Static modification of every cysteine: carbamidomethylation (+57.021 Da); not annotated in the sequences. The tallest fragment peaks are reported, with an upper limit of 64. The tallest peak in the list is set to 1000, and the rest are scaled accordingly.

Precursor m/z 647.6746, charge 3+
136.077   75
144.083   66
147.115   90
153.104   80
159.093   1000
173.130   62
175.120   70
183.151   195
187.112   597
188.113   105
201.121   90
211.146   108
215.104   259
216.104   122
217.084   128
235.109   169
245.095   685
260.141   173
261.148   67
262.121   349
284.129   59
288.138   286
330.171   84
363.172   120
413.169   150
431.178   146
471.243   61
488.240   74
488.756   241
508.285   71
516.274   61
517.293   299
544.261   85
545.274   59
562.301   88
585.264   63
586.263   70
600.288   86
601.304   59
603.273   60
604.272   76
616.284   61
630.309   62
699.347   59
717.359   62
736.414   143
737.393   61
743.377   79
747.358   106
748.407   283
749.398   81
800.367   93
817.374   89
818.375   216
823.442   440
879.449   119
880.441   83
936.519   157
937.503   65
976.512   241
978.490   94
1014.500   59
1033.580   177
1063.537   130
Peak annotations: 147.115 = y1 +K; 562.301 = y5; 748.407 = y7 +SV; 879.449 = y8 +M; 976.512 = y9 +P; 488.756 = y9++; 1063.537 = y10 +S; 187.112 = b2 +VS; 545.274 = y5-NH3; 136.077 = Y immonium
Candidate sequences: {"VSQYSSLLSPMSVNAVMK": 0.90}
Explained intensity: 20%
Backbone bonds with an ion: 7 of 17
Protein's organism: Homo sapiens
Residues the ladder does not order: V1-S2, Q3-L8, S12-V13, N14-M17

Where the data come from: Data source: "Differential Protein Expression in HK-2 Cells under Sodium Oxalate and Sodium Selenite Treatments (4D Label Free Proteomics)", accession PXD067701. Sample from Homo sapiens. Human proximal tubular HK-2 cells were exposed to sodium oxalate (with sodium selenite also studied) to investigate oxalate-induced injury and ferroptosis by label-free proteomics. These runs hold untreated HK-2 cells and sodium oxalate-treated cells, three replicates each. Sample details: strain: HK-2; material: cells. Cleavage enzyme: trypsin. Data were collected with HCD fragmentation on Q Exactive.